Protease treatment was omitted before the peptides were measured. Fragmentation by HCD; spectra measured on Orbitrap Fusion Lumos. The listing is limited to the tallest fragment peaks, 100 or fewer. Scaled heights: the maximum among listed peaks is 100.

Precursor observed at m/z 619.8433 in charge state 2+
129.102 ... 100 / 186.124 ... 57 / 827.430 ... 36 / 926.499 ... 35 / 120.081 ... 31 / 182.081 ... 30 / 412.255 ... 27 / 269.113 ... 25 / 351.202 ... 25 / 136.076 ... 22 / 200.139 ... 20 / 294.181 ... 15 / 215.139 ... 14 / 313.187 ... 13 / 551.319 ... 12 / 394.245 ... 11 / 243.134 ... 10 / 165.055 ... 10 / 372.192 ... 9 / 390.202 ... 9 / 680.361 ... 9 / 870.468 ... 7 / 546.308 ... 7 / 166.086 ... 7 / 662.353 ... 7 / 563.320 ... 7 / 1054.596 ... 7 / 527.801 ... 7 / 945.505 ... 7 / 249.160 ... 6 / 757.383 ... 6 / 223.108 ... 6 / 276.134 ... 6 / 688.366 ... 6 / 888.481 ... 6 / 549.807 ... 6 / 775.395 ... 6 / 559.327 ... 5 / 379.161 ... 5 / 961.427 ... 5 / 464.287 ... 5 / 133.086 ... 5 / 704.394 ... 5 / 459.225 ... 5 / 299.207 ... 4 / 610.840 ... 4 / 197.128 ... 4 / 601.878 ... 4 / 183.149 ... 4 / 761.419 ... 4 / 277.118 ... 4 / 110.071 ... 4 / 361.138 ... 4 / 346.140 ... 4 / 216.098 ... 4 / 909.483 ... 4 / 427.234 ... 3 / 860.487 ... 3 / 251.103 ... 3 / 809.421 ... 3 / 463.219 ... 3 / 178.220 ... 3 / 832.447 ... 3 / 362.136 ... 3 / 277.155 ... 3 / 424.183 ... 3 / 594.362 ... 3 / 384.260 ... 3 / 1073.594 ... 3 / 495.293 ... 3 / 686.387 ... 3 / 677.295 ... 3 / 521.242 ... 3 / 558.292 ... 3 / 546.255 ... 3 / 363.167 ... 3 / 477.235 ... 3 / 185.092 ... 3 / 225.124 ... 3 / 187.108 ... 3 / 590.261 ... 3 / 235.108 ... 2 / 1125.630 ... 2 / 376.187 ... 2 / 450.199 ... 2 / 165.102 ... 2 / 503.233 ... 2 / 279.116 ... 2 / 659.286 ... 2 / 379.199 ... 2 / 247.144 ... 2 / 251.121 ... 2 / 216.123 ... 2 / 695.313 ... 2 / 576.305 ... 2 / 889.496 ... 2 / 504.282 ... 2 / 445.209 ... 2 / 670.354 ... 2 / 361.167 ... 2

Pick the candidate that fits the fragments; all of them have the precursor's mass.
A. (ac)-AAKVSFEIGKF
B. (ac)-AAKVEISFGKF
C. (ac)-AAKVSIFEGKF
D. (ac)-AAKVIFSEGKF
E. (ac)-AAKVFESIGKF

It's E: (ac)-AAKVFESIGKF. Matches among the b and y ions: 17 for A, 15 for B, 15 for C, 15 for D and 21 for E.

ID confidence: 0.99
Assignments: y1+ = 166.086; y2+ = 294.181; y3+ = 351.202; y4+ = 464.287; y5+ = 551.319; y6+ = 680.361; y7+ = 827.430; y8+ = 926.499; y9+ = 1054.596; y9++ = 527.801; y10+ = 1125.630; y10++ = 563.320; b2+ = 185.092; b3+ = 313.187; b4+ = 412.255; b5+ = 559.327; b6+ = 688.366; b7+ = 775.395; b8+ = 888.481; b9+ = 945.505; b10+ = 1073.594; y2-NH3+ = 277.155; y6-H2O+ = 662.353; y7-H2O+ = 809.421; b4-H2O+ = 394.245; b6-H2O+ = 670.354; b7-H2O+ = 757.383; b7-H2O++ = 379.199; b8-H2O+ = 870.468; a4+ = 384.260; a8+ = 860.487; parent-H2O++ = 610.840; internal-AKV = 299.207; internal-VFE = 376.187; internal-VFES = 463.219; internal-FESI = 477.235; internal-KVFE = 504.282; imm F = 120.081